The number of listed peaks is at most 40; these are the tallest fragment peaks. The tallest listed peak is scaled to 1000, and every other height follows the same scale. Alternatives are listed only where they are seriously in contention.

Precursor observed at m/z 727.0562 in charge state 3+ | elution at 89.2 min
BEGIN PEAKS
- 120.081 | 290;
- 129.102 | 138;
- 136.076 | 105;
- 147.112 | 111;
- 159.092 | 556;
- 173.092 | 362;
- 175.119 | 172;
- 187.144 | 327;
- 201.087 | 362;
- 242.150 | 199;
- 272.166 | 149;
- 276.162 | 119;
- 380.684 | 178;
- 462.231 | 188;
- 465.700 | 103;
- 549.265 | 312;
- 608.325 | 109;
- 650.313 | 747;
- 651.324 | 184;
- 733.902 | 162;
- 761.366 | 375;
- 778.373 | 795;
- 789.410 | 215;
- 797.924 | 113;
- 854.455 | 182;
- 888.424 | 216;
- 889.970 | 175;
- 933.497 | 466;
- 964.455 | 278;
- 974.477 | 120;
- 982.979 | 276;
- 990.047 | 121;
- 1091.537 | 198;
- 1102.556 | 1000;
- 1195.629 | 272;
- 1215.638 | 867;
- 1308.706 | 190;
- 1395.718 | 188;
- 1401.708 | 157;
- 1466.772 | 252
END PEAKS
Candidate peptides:
1. AEISALQASLSSEKLDFLEK, probability 99%
Theoretical neutral mass: 2178.1420 Da; Precursor error: +2.2 ppm; Source protein: Peptidase M16 inactive domain-containing protein (TGME49_227948, S8G6E0); Protein positions: 718-737; Species: Toxoplasma gondii
Peaks accounted for: 120.081 is Imm-F, 129.102 is y1-H2O, 147.112 is y1, 173.092 is a2, 201.087 is b2, 651.324 is y5, 733.902 is y13(2+), 789.410 is y14-NH3(2+), 797.924 is y14(2+), 854.455 is y15(2+), 889.970 is y16(2+), 933.497 is y17(2+), 990.047 is y18(2+), 1195.629 is y10, 1308.706 is y11, 1395.718 is y12, 1466.772 is y13
Apparently also in the isolation window: TLGDRPSLFDLWQTSGETR, charge 3, m/z 727.03; its peaks: 175.119 is y1, 462.231 is y4, 549.265 is y5, 650.313 is y6, 778.373 is y7, 964.455 is y8, 1102.556 is b10, 1215.638 is b11, 1401.708 is b12

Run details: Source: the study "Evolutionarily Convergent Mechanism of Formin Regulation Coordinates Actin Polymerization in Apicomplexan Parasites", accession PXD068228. Sample from Toxoplasma gondii ME49. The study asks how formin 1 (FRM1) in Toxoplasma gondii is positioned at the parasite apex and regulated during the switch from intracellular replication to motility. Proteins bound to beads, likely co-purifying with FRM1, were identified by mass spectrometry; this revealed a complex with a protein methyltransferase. Experimental condition: strain: ME49; extract: in-gel tryptic digest. Proteins were proteolysed with trypsin. Instrument | Orbitrap Eclipse.